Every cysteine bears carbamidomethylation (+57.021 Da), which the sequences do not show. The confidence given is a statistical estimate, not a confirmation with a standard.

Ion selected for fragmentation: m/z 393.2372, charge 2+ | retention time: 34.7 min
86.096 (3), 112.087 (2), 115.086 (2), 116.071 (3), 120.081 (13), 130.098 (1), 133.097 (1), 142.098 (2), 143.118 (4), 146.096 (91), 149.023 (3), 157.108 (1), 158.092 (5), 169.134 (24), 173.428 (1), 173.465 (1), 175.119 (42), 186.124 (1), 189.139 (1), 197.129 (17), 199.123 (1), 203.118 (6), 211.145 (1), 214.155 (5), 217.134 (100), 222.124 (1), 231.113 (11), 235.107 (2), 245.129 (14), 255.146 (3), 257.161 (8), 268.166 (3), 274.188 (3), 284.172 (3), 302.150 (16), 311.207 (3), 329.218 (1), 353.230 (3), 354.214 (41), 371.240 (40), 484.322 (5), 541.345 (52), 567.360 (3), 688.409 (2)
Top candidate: [+26.0157]-AFGIPVR
Estimated confidence: probable
Close rivals: nothing close
PTMs: an acetaldehyde adduct on the N-terminus
Error: +0.4 ppm
Backbone bonds with an ion: 6 of 6
Neutral mass: 784.460 Da
Annotation: 175.12 [y1] | 274.19 [y2] | 371.24 [y3] | 484.32 [y4] | 541.35 [y5] | 688.41 [y6] | 245.13 [b2] | 302.15 [b3] | 157.11 [y1-H2O] | 158.09 [y1-NH3] | 257.16 [y2-NH3] | 353.23 [y3-H2O] | 354.21 [y3-NH3] | 217.13 [a2] | 169.13 [internal PV-CO] | 197.13 [internal PV] | 211.15 [internal IP] | 268.17 [internal GIP] | 86.10 [immonium L/I] | 112.09 [immonium R-NH3] | 120.08 [immonium F]

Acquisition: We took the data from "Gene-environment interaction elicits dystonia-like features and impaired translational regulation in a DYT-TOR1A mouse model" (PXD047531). Sample species: Mus musculus. The study tests whether a peripheral nerve crush injury triggers dystonia-like movement in mice carrying the DYT-TOR1A knock-in mutation, compared with wild-type mice. Cortex, striatum and cerebellum from injured and naive animals were profiled by proteomics as part of a multi-omic analysis. The sample: material: cerebral cortex; treatment: naive (no nerve injury); fraction: 5. The peptides come from proteins digested with trypsin. The fragmentation method was HCD, and the measurements were made on Orbitrap Fusion.